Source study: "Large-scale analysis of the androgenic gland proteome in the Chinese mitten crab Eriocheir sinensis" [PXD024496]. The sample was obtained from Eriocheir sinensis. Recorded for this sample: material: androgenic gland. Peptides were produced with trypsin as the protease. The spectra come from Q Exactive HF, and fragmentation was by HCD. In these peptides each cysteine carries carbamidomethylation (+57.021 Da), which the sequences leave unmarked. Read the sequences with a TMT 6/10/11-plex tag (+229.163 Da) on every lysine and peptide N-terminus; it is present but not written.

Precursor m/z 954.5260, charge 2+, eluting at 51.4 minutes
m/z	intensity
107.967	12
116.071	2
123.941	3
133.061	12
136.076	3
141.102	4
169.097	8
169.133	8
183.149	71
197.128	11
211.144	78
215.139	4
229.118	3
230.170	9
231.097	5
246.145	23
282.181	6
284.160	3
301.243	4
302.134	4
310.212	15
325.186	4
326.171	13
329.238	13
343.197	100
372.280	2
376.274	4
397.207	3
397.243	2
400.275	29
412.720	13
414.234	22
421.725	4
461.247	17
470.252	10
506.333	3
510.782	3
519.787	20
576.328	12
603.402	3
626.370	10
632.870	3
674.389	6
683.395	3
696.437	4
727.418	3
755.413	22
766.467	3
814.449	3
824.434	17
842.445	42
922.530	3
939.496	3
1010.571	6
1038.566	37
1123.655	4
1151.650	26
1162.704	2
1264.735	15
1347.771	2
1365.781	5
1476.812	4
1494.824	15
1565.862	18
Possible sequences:
1. VAPEESPVLLTEAPLN | 0.99
PTMs: only the fixed ones | Chemical formula: C83[13C]4H143N18[15N]O28 | Theoretical neutral mass: 1907.0454 Da | Precursor mass error: -4.2 ppm | Intensity explained: 84% | Bonds covered: 14 of 15 | Termini: one end was not made by the enzyme
Assigned peaks: y1 (133.06); y2 (246.15); y3 (343.20); y4 (414.23); b1 (329.24); b2 (400.28); b4 (626.37); b5 (755.41); b6 (842.45); b7 (939.50); b8 (1038.57); b9 (1151.65); b10 (1264.74); b11 (1365.78); b12 (1494.82); b13 (1565.86); y2-NH3 (229.12); y3-H2O (325.19); y3-NH3 (326.17); y4-NH3 (397.21); b6-H2O (824.43); b11-H2O (1347.77); b12-H2O (1476.81); a1 (301.24); a2 (372.28); a5 (727.42); a6 (814.45); a8 (1010.57); a9 (1123.66); internal-AP-CO (141.10); internal-AP (169.10); internal-PV-CO (169.13); internal-PL-CO (183.15); internal-PV (197.13); internal-PL (211.14); internal-LT (215.14); internal-TE (231.10); internal-APL (282.18); internal-SPV (284.16); internal-TEA (302.13); internal-PVL (310.21); internal-SPVL (397.24); whole tag (230.17)